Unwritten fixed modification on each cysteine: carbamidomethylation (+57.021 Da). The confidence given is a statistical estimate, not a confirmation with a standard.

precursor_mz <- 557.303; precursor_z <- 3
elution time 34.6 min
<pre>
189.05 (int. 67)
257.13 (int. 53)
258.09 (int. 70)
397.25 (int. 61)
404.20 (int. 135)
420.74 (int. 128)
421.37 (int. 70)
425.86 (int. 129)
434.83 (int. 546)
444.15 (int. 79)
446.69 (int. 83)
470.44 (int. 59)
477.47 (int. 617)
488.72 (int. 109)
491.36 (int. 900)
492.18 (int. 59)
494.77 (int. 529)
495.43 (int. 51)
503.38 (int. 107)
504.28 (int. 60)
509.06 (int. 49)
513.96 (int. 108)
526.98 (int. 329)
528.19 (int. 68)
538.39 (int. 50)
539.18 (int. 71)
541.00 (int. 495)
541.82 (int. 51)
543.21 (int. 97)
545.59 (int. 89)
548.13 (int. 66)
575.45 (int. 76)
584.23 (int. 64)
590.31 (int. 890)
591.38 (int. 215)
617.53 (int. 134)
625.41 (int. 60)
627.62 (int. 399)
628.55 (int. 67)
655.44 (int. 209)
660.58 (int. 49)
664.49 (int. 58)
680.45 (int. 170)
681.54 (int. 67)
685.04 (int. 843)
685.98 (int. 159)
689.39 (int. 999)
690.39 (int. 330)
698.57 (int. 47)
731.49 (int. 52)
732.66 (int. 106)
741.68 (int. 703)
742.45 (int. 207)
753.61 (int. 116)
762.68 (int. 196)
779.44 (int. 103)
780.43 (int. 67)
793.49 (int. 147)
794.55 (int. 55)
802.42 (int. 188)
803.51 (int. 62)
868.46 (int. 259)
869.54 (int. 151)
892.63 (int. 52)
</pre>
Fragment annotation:
mz,ion
189.05,b2
258.09,y2-H2O
404.20,y3
425.86,b8-H2O²⁺
434.83,b8²⁺
470.44,y8²⁺
491.36,b9²⁺
494.77,y13³⁺
503.38,y4
513.96,y9²⁺
541.00,b10²⁺
584.23,b11²⁺
590.31,y5
591.38,y5 isotope
627.62,y11²⁺
685.04,y12²⁺
689.39,y6
690.39,y6 isotope
731.49,b7
732.66,y13-H2O²⁺
741.68,y13²⁺
753.61,b14-H2O²⁺
762.68,b14²⁺
802.42,y7
803.51,y7 isotope
868.46,b8
869.54,b8 isotope
Leading candidate: GMIN(+0.98)KVSHLVSVKEQ 0.95
Elemental formula: C72H124N20O23S
Calculated monoisotopic mass: 1668.8869 Da
Intensity explained: 69%
Bonds covered: 11 of 14
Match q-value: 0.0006
From protein: Large ribosomal subunit protein uL30 (rpmD, P19947)
Position in protein: 45-59

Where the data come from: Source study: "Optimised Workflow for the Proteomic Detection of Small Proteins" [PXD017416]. The material is from Bacillus subtilis subsp. subtilis str. 168. The sample: strain: 168 trp+; material: cells (intracellular proteins); extract: Arg-C digest; method: LTQ Orbitrap Elite, CID. Ions fragmented via CID. Low-resolution MS/MS; allow 0.5 m/z on fragment masses.